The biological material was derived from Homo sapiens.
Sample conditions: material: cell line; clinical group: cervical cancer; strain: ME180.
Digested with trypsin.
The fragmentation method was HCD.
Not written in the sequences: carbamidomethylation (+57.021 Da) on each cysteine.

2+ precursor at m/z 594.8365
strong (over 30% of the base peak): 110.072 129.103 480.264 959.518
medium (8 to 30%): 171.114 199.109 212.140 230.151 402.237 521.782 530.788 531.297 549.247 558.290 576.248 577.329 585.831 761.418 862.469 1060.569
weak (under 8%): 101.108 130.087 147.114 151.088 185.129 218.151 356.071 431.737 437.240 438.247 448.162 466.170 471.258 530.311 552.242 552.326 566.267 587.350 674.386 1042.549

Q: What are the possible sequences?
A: KTPTSSGKPSAK
Match confidence: 0.99

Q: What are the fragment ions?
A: a1 = 101.108 | y1-H2O = 129.103 | y1-NH3 = 130.087 | y1 = 147.114 | internal-TP-CO = 171.114 | internal-TP = 199.109 | b2-H2O = 212.140 | y2 = 218.151 | b2 = 230.151 | y4 = 402.237 | y9^2 = 431.737 | y10-H2O^2 = 471.258 | y10^2 = 480.264 | b11^2 = 521.782 | y11^2 = 530.788 | internal-PTSSGK = 558.290 | prec-H2O^2 = 585.831 | y6 = 587.350 | y7 = 674.386 | y8 = 761.418 | y9 = 862.469 | y10 = 959.518 | b11 = 1042.549 | y11 = 1060.569

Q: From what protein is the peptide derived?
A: DNA topoisomerase 2-beta (TOP2B, Q02880), residues 1316 to 1327.